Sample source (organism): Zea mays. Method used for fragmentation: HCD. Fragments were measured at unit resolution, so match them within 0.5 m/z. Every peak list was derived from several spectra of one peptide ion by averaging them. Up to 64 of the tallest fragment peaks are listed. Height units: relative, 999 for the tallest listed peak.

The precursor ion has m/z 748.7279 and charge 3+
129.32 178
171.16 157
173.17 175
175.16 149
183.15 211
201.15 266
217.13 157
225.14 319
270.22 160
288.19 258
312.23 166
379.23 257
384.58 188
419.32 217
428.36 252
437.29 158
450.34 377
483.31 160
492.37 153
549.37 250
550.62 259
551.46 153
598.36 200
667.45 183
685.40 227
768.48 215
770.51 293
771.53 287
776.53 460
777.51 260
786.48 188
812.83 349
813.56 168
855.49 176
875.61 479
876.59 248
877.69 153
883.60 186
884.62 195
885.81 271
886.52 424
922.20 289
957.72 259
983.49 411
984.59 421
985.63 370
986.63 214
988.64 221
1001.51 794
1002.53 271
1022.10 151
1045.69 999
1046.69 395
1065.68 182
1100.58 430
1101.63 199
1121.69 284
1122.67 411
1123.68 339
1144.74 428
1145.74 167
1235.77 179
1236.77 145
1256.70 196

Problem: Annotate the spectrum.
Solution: 225.14 is b2; 379.23 is y3; 437.29 is b8 2+; 450.34 is y4; 549.37 is y5; 598.36 is b5; 667.45 is b6-H2O; 685.40 is b6; 768.48 is b7-H2O; 776.53 is y7; 777.51 is y7 M+1; 786.48 is b7; 855.49 is b8-H2O; 875.61 is y8; 876.59 is y8 M+1; 983.49 is b9-H2O; 988.64 is y9; 1001.51 is b9; 1002.53 is b9 M+1; 1045.69 is y10; 1046.69 is y10 M+1; 1100.58 is b10; 1101.63 is b10 M+1; 1144.74 is y11; 1145.74 is y11 M+1; 1256.70 is b12

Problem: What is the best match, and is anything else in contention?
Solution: SHPEFSTSQVVGLVNLVATMK [very high, 99%]